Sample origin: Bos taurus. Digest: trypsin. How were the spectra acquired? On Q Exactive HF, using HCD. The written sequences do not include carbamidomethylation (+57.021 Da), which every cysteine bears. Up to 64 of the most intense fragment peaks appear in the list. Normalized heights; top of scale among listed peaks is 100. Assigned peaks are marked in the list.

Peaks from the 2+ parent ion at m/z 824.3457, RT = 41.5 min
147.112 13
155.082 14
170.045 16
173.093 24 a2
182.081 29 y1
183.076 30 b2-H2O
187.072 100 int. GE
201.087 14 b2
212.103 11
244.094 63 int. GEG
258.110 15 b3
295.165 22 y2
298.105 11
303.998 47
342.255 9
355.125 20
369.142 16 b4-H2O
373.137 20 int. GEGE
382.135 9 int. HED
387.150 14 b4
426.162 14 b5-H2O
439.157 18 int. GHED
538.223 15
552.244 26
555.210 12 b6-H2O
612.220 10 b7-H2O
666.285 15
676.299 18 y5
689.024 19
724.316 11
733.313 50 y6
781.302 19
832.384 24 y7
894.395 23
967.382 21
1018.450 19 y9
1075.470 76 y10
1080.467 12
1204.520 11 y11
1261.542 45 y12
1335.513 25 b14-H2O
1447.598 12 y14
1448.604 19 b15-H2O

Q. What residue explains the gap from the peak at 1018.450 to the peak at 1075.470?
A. Spacing 57.020 -> glycine (G), residue mass 57.021.

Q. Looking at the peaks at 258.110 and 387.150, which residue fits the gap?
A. The gap comes to 129.040. The residue that fits is glutamate (E), residue mass 129.043.

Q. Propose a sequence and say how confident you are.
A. EAGEGEGGEVGHEDLY
Conf.: secure

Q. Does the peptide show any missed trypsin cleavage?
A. The peptide contains none.

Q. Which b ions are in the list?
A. b2, b3 and b4.

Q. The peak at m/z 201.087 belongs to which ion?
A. Peak m/z 201.087 -> b2: the first 2 residues (EA), charge 1+.